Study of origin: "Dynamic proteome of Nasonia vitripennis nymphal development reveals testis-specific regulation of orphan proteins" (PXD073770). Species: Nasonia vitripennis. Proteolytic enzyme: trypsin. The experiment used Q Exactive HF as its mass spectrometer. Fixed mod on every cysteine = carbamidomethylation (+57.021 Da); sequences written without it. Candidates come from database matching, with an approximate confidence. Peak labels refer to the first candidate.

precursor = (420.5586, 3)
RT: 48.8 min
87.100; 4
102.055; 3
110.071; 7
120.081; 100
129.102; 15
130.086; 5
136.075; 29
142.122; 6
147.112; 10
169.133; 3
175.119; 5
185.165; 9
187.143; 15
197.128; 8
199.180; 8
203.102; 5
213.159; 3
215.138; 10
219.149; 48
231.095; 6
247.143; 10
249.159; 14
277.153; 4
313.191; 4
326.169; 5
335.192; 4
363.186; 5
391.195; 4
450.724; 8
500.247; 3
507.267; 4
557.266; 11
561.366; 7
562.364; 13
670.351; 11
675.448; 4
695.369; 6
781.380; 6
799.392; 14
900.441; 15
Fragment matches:
y1 +K 147.112
y3 +TD 363.186
y4 +H 500.247
y5 +G 557.266
y6 +L 670.351
y7 +E 799.392
y8 +T 900.441
y8 2+ 450.724
y9 2+ +L 507.267
b2 +FV 247.143
y1-H2O 129.102
y1-NH3 130.086
y7-H2O 781.380
y7-H2O 2+ 391.195
a2 219.149
internal VL-CO 185.165
internal LT-CO 187.143
internal LT-H2O 197.128
internal TE-CO 203.102
internal VL 213.159
internal LT 215.138
internal TE 231.095
immonium E 102.055
immonium H 110.071
immonium F 120.081
Rank 1: FVLTELGHTDK, 99%
PTMs: none
Molecular formula: C57H90N14O18
Matched intensity: 75%
Cleavages seen: 8 of 10
Source protein: Glutathione synthetase (100119189, A0A7M7QND2)
Protein's organism: Nasonia vitripennis
Neutral mass: 1258.654 Da
Order not fixed by the main ion series: F1-V2, T9-D10